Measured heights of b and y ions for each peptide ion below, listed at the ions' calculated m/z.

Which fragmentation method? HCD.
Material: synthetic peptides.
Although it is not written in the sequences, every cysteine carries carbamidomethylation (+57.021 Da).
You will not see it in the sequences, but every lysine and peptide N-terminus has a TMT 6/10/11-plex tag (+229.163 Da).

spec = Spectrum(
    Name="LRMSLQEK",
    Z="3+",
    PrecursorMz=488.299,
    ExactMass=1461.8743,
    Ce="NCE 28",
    mz=np.array([250.181, 317.192, 343.254, 359.218, 376.276, 415.760, 479.789, 505.318, 544.310, 560.821, 633.377, 717.428, 746.461, 830.512, 833.493, 958.571, 964.534, 1087.613]),
    intensity=np.array([0.240, 0.050, 0.060, 0.190, 0.860, 0.090, 0.390, 1.000, 0.230, 0.050, 0.710, 0.050, 0.150, 0.100, 0.130, 0.110, 0.120, 0.080]),
    label=["b2^2", "y3^2", "b1", "b4^2", "y1", "b5^2", "b6^2", "y2", "b7^2", "y7^2", "y3", "b4", "y4", "b5", "y5", "b6", "y6", "b7"]
)

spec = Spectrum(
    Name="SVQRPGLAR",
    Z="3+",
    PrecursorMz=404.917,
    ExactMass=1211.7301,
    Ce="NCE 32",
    mz=np.array([175.119, 246.156, 257.161, 317.202, 350.719, 359.240, 399.241, 416.262, 427.756, 448.775, 484.298, 513.314, 519.817, 544.329]),
    intensity=np.array([0.317, 0.049, 0.146, 0.122, 0.244, 0.049, 0.073, 0.561, 0.098, 0.073, 0.171, 1.000, 0.219, 0.195]),
    label=["y1", "y2", "y5^2", "b1", "b4^2", "y3", "y7^2", "y4", "b6^2", "y8^2", "b7^2", "y5", "b8^2", "b3"]
)

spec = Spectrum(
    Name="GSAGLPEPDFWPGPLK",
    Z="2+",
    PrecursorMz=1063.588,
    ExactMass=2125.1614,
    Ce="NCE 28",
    mz=np.array([287.192, 374.224, 376.276, 445.261, 502.282, 586.413, 615.366, 712.419, 740.487, 756.408, 812.950, 841.462, 920.496, 926.566, 1053.541, 1073.635, 1200.610, 1285.714, 1386.689, 1511.810]),
    intensity=np.array([0.020, 0.040, 0.210, 0.090, 0.110, 0.120, 0.890, 0.020, 1.000, 0.050, 0.020, 0.360, 0.010, 0.110, 0.290, 0.220, 0.080, 0.120, 0.150, 0.130]),
    label=["b1", "b2", "y1", "b3", "b4", "y3", "b5", "b6", "y5", "y11^2", "y12^2", "b7", "y15^2", "y6", "b9", "y7", "b10", "y9", "b11", "y11"]
)

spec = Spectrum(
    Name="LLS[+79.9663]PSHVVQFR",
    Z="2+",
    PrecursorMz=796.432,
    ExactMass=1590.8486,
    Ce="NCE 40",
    mz=np.array([175.119, 322.187, 343.254, 393.224, 450.246, 456.338, 472.744, 522.278, 549.314, 648.383, 785.442, 872.474, 969.526]),
    intensity=np.array([0.370, 0.100, 1.000, 0.100, 0.100, 0.280, 0.040, 0.030, 0.190, 0.160, 0.140, 0.040, 0.540]),
    label=["y1", "y2", "b1", "y6^2", "y3", "b2", "b6^2", "b7^2", "y4", "y5", "y6", "y7", "y8"]
)

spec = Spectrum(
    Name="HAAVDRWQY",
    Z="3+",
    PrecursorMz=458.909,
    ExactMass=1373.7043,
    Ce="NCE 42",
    mz=np.array([182.081, 184.118, 219.637, 255.155, 367.229, 438.266, 440.254, 509.303, 608.372, 652.320, 723.399, 767.347, 866.416, 937.453]),
    intensity=np.array([0.110, 0.210, 0.110, 0.030, 1.000, 0.390, 0.060, 0.200, 0.030, 0.060, 0.050, 0.070, 0.050, 0.020]),
    label=["y1", "b1^2", "b2^2", "b3^2", "b1", "b2", "b6^2", "b3", "b4", "y4", "b5", "y5", "y6", "y7"]
)

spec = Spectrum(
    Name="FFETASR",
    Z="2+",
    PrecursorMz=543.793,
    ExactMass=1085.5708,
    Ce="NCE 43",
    mz=np.array([175.119, 262.151, 333.188, 377.239, 434.236, 524.307, 563.278, 653.350, 710.347, 754.397, 825.434]),
    intensity=np.array([1.000, 0.130, 0.120, 0.530, 0.460, 0.400, 0.100, 0.550, 0.270, 0.330, 0.100]),
    label=["y1", "y2", "y3", "b1", "y4", "b2", "y5", "b3", "y6", "b4", "b5"]
)

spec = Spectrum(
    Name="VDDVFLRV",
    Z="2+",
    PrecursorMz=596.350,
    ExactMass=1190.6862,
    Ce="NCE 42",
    mz=np.array([118.086, 274.187, 329.239, 387.271, 444.266, 534.340, 537.811, 559.292, 633.408, 658.361, 748.435, 805.429, 863.462, 918.513]),
    intensity=np.array([0.020, 0.060, 0.110, 0.030, 0.230, 0.410, 0.050, 1.000, 0.360, 0.630, 0.180, 0.430, 0.120, 0.100]),
    label=["y1", "y2", "b1", "y3", "b2", "y4", "b7^2", "b3", "y5", "b4", "y6", "b5", "y7", "b6"]
)

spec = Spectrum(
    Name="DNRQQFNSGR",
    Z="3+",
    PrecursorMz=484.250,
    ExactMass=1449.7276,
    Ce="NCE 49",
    mz=np.array([175.119, 232.140, 308.174, 319.172, 345.197, 372.204, 433.215, 436.233, 459.240, 553.776, 580.284, 615.341, 708.342]),
    intensity=np.array([1.000, 0.130, 0.070, 0.140, 0.550, 0.070, 0.170, 0.070, 0.140, 0.100, 0.190, 0.080, 0.080]),
    label=["y1", "y2", "b3^2", "y3", "b1", "b4^2", "y4", "b5^2", "b2", "y9^2", "y5", "b3", "y6"]
)

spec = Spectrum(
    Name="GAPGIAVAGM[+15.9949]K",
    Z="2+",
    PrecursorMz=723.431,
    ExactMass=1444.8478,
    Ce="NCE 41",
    mz=np.array([287.192, 358.229, 376.276, 455.282, 512.303, 523.311, 580.333, 625.387, 651.370, 696.424, 750.438, 795.493, 821.475, 866.530, 923.551, 1070.587, 1088.634]),
    intensity=np.array([0.680, 1.000, 0.340, 0.050, 0.400, 0.020, 0.050, 0.470, 0.050, 0.610, 0.020, 0.330, 0.020, 0.190, 0.100, 0.010, 0.020]),
    label=["b1", "b2", "y1", "b3", "b4", "y2", "y3", "b5", "y4", "b6", "y5", "b7", "y6", "b8", "b9", "b10", "y9"]
)

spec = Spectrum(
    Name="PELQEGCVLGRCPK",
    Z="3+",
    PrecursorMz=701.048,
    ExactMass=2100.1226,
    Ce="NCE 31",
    mz=np.array([376.276, 456.266, 473.328, 529.821, 569.350, 633.359, 638.347, 697.408, 702.868, 734.893, 766.897, 814.908, 823.439, 826.451, 846.482, 883.472, 887.961, 1043.503, 1255.655]),
    intensity=np.array([0.263, 0.474, 0.579, 0.105, 0.211, 0.368, 1.000, 0.316, 0.105, 0.368, 0.316, 0.211, 0.631, 0.526, 0.105, 0.947, 0.158, 0.211, 0.105]),
    label=["y1", "b2", "y2", "y7^2", "b3", "y3", "y9^2", "b4", "y10^2", "b11^2", "y11^2", "b12^2", "y12^2", "b5", "y5", "b6", "y13^2", "b7", "b9"]
)

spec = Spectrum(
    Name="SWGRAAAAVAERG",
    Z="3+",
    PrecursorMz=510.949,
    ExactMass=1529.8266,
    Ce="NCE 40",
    mz=np.array([232.140, 317.202, 358.706, 361.183, 394.224, 429.743, 432.220, 465.261, 486.273, 500.780, 503.282, 514.783, 531.289, 550.314, 560.303, 585.833, 602.326, 607.823, 650.354, 673.363, 744.400, 815.437, 1000.553]),
    intensity=np.array([0.530, 0.280, 0.420, 0.100, 0.050, 0.070, 0.610, 0.240, 0.190, 1.000, 0.310, 0.110, 0.580, 0.880, 0.330, 0.500, 0.780, 0.230, 0.380, 0.730, 0.480, 0.530, 0.140]),
    label=["y2", "b1", "b4^2", "y3", "b5^2", "b6^2", "y4", "b7^2", "y10^2", "b8^2", "b2", "y11^2", "y5", "b9^2", "b3", "b10^2", "y6", "y12^2", "b11^2", "y7", "y8", "y9", "b8"]
)